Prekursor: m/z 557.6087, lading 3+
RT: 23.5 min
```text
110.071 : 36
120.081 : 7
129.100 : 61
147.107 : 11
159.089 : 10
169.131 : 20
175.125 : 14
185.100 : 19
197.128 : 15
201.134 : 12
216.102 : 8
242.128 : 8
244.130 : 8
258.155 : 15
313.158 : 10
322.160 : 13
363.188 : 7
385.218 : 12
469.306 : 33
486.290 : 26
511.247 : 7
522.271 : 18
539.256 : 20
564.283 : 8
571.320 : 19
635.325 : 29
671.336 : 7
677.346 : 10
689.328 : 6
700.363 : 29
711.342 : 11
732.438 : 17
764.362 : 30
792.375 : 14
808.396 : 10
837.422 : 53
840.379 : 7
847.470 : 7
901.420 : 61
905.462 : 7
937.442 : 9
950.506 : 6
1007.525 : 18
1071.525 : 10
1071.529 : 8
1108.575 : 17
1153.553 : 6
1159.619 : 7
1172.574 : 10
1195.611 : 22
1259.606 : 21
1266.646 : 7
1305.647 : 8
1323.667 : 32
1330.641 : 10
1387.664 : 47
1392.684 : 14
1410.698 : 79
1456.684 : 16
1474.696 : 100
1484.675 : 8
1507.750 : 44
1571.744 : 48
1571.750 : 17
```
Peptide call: VPSGASTGIHEALEM(ox)R (0.99)
Modifications: oxidation on M15
Elemental formula: C69H115N21O25S
Theoretical neutral mass: 1669.8094 Da
Error: -3.0 ppm
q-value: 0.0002
Explained peaks:
110.071: immonium H
169.131: a2
197.128: b2
258.155: y2-CH4SO
564.283: y4
571.320: y5-CH4SO
635.325: y5
700.363: y6-CH4SO
764.362: y6
837.422: y7-CH4SO
901.420: y7
950.506: y8-CH4SO
1007.525: y9-CH4SO
1071.525: y9
1108.575: y10-CH4SO
1172.574: y10
1195.611: y11-CH4SO
1259.606: y11
1266.646: y12-CH4SO
1323.667: y13-CH4SO
1330.641: y12
1387.664: y13
1410.698: y14-CH4SO
1456.684: y14-H2O
1474.696: y14
1507.750: y15-CH4SO
1571.750: y15

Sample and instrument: Digestion of the proteins employed trypsin.